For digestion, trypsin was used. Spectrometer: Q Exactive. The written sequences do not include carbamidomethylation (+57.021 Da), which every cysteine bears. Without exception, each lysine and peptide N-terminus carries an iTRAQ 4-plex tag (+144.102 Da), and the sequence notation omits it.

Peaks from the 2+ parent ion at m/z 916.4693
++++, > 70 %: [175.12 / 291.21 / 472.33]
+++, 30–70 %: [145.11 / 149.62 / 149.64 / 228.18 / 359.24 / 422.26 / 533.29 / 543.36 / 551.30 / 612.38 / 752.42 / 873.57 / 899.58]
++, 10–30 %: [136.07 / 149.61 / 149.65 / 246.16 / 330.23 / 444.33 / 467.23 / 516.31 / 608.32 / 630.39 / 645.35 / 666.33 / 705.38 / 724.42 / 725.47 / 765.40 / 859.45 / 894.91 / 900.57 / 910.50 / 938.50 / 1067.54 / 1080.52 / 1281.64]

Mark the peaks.
y1 +K 291.21, y2 +M 422.26, y3 +E 551.30, y4 +D 666.33, y5 +V 765.40, y7 +WE 1080.52, y9++ +GK 705.38, b4 752.42, b5 +W 938.50, b6 +E 1067.54, b8 +VD 1281.64, y3-H2O 533.29, a4 724.42, a5 910.50, internal GKW 516.31, internal GKWE 645.35, imm(Y) 136.07, intact tag 145.11

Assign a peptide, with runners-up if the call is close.
- YDGKWEVDEMK | 0.99